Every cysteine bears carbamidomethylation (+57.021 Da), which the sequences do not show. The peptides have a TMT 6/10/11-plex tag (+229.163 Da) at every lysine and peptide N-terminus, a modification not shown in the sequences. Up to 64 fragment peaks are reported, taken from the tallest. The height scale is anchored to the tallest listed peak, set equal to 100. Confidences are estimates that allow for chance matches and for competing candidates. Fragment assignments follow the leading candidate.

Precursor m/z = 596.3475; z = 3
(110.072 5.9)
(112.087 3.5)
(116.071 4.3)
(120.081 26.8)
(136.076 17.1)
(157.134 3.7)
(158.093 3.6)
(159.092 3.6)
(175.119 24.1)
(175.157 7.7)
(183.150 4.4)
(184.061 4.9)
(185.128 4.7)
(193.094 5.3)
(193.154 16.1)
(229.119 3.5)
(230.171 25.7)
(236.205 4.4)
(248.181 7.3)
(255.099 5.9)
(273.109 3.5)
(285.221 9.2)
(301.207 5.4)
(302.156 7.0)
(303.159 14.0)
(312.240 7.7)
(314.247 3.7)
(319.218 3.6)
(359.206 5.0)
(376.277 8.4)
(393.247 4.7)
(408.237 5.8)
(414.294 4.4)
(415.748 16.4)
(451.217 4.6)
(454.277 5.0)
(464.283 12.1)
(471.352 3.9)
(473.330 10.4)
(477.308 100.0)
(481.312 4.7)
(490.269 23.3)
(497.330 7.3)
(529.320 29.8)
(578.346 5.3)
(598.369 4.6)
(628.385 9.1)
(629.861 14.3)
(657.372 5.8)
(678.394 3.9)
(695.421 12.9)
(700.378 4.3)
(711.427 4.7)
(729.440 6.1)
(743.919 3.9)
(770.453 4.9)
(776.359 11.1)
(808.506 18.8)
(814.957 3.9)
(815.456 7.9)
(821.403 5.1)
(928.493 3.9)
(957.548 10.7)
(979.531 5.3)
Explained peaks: y(1) +R = 175.12, y(6) = 598.37, y(7) +P = 695.42, y(8) +L = 808.51, y(12)(2+) = 629.86, y(14)(2+) +LD = 743.92, b(1) +A = 301.21, b(2) +L = 414.29, b(3) +D = 529.32, b(4) +V = 628.39, b(5) +T = 729.44, b(7) +ID(na) = 979.53, y(1)-17 = 158.09, y(7)-17 = 678.39, y(9)-17 = 928.49, b(5)-18 = 711.43, internal VTID(na) = 451.22, Imm-R-17 = 112.09, whole tag = 230.17
Call: ALDVTIDLPPLGGVR, carrying a sodium ion in place of a proton (+21.982 Da) at an undetermined site
Match confidence: 0.90
Alternatives: none found
Species: Drosophila melanogaster

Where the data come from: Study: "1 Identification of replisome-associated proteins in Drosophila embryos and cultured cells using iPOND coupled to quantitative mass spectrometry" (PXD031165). Sampled organism(s): Drosophila melanogaster. Sample conditions: extract: iPOND streptavidin pull-down of EdU-labelled nascent chromatin; multiplexed conditions: EdU pulse and thymidine chase replicates. Digested with trypsin. The technique used to fragment the peptides was HCD.